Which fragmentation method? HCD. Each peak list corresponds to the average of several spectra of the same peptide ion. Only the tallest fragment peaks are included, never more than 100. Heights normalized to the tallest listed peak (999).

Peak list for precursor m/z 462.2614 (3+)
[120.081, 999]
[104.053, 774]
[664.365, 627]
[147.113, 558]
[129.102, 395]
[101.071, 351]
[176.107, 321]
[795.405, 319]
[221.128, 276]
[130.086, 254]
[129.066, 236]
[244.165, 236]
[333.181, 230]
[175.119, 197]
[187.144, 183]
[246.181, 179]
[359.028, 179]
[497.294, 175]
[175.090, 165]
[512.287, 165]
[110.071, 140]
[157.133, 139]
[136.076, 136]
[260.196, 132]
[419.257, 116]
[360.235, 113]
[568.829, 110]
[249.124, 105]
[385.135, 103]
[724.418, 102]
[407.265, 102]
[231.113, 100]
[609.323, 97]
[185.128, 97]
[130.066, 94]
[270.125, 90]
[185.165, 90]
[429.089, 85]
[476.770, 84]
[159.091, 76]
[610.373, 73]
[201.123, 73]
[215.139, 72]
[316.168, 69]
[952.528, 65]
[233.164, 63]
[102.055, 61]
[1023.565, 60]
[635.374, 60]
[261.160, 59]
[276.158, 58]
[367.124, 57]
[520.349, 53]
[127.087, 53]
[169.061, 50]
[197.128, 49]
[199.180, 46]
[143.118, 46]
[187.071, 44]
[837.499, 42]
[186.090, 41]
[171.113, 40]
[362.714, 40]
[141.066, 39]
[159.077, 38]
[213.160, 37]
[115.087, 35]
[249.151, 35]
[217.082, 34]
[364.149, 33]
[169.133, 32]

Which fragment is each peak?
* 175.119 = y1
* 360.235 = y3
* 497.294 = y4
* 249.151 = y4++
* 610.373 = y5
* 724.418 = y6
* 362.714 = y6++
* 837.499 = y7
* 419.257 = y7++
* 952.528 = y8
* 476.770 = y8++
* 1023.565 = y9
* 512.287 = y9++
* 568.829 = y10++
* 249.124 = b2
* 231.113 = b2-H2O
* 221.128 = a2
* 110.071 = imm H
* 120.081 = imm F

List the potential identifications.
1. FTLADLNIHGKR [firm]

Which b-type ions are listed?
b2.

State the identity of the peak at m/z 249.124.
The signal at m/z 249.124 corresponds to b2, namely the first 2 residues (FT), charge 1+.

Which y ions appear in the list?
y1, y3, y4, y5, y6, y7, y8, y9 and y10.